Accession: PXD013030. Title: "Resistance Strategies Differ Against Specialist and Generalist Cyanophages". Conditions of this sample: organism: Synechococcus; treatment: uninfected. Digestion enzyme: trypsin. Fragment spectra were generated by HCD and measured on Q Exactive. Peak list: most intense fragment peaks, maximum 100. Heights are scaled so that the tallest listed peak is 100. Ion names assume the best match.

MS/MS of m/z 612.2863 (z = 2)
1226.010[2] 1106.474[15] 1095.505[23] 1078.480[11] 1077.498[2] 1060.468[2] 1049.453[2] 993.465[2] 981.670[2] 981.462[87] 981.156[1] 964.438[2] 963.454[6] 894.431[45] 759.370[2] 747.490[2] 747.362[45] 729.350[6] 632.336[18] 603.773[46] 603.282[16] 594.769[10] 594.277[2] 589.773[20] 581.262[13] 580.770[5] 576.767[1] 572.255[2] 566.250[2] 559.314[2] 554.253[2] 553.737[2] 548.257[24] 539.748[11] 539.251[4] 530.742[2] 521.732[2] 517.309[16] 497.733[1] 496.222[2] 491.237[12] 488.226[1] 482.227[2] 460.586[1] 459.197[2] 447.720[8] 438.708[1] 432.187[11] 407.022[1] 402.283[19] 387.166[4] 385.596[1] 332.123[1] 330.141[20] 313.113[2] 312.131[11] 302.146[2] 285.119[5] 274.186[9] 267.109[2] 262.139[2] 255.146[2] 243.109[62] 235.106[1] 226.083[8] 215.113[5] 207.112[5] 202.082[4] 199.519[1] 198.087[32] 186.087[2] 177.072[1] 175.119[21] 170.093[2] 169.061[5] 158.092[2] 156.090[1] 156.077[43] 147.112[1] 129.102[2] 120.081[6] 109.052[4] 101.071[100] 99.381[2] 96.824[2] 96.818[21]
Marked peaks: [(175.119, "y1 +R"), (274.186, "y2 +V"), (402.283, "y3 +K"), (517.309, "y4 +D"), (632.336, "y5 +D"), (747.362, "y6 +D"), (894.431, "y7 +F"), (447.720, "y7^2+"), (981.462, "y8 +S"), (491.237, "y8^2+"), (1095.505, "y9 +N"), (548.257, "y9^2+"), (243.109, "b2 +[+57.0215]-AN"), (330.141, "b3 +S"), (1049.453, "b9"), (158.092, "y1-NH3"), (729.350, "y6-H2O"), (963.454, "y8-H2O"), (964.438, "y8-NH3"), (482.227, "y8-H2O^2+"), (1077.498, "y9-H2O"), (1078.480, "y9-NH3"), (539.251, "y9-H2O^2+"), (539.748, "y9-NH3^2+"), (226.083, "b2-NH3"), (312.131, "b3-H2O"), (313.113, "b3-NH3"), (459.197, "b4-H2O"), (101.071, "a1"), (215.113, "a2"), (302.146, "a3"), (603.282, "parent-H2O^2+"), (603.773, "parent-NH3^2+"), (202.082, "internal NS"), (207.112, "internal SF-CO"), (235.106, "internal SF"), (120.081, "imm. F")]
First choice: [+57.0215]-ANSFDDDKVR
Conf.: 65%
Precursor neutral mass: 1222.558 Da